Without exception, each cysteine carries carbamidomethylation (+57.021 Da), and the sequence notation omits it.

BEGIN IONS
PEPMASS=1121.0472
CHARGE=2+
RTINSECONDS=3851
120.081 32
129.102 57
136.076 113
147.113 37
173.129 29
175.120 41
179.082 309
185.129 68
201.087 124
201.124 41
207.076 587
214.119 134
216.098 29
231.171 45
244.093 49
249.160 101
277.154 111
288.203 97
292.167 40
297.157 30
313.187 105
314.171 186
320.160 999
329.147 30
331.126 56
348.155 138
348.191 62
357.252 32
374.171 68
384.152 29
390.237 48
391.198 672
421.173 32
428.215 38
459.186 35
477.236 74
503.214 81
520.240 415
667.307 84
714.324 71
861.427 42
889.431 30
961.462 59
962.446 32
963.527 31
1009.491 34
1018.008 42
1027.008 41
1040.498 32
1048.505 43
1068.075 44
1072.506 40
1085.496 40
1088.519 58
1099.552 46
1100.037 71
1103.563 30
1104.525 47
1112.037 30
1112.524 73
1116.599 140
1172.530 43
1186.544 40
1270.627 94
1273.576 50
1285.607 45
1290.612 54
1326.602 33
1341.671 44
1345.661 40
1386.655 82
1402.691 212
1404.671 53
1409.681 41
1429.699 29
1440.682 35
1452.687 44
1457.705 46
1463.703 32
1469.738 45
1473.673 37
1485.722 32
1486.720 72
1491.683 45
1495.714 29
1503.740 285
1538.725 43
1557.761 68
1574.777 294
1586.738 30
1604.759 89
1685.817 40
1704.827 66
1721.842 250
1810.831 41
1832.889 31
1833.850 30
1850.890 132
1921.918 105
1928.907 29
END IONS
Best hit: [Carbamyl]-YLAEFATGNDRKEAAENSLV
Assignment confidence: 99%
Modifications: carbamylation on the N-terminus
Chemical formula: C96H149N27O35
Bond coverage: 13 of 19
Protein: 14-3-3 protein epsilon (YWHAE, P62258)
Position in protein: 131-150
Stretches of unproven order: N9-D10, R11-K12, A14-N17, L19-V20
Peak annotations:
  231.17 y2
  1116.60 y10
  1345.66 y12
  1402.69 y13
  1503.74 y14
  1574.78 y15
  1721.84 y16
  861.43 y16++
  1850.89 y17
  1921.92 y18
  961.46 y18++
  1018.01 y19++
  207.08 b1
  320.16 b2
  391.20 b3
  520.24 b4
  667.31 b5
  1409.68 b12
  1538.73 b13
  962.45 b17++
  1485.72 y14-H2O
  1486.72 y14-NH3
  1557.76 y15-NH3
  1704.83 y16-NH3
  1832.89 y17-H2O
  1833.85 y17-NH3
  1009.49 y19-NH3++
  179.08 a1
  292.17 a2
  1112.04 precursor-H2O++
  1112.52 precursor-NH3++
  173.13 int(SL-CO)
  185.13 int(LA)
  201.09 int(AE)
  201.12 int(SL)
  216.10 int(EN-CO)
  244.09 int(EN)
  314.17 int(LAE)
  331.13 int(ENS)
  348.16 int(AEF)
  120.08 imm F
  136.08 imm Y

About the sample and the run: The sample under study is from Homo sapiens. Conditions of this sample: clinical group: histologically normal; time: adult; material: natural killer cells; extract: basic reversed-phase peptide fractionation; method: basic reversed-phase fractionation, LTQ Orbitrap Elite; fraction: 09. Peptide fragmentation: HCD.